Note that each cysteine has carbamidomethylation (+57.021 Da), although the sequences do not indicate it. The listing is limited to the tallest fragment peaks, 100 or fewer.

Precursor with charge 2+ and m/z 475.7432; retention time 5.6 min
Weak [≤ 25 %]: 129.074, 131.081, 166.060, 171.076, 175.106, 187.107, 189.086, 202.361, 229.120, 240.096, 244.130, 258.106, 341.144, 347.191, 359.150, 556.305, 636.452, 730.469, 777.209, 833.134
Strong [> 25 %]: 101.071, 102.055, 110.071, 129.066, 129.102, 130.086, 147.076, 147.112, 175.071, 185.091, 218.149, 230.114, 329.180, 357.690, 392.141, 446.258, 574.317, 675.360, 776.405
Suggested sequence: SSTTQVEAK
Certainty: almost certain, 99%
Chemical formula: C38H67N11O17 | Explained intensity: 64% | Order not fixed by the main ion series: none
Fragment matches:
  129.10 y1-H2O
  147.08 a2
  218.15 y2
  147.11 y1
  446.26 y4
  675.36 y6
  329.18 y3-H2O
  130.09 y1-NH3
  102.06 immonium E
  101.07 immonium Q
  776.41 y7
  230.11 internal-TQ
  574.32 y5
  175.07 b2
  258.11 b3-H2O
  347.19 y3
  171.08 internal-ST-H2O
  189.09 internal-ST
  556.31 y5-H2O

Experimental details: Digestion was done with trypsin. MS/MS on Q Exactive, fragmentation by HCD.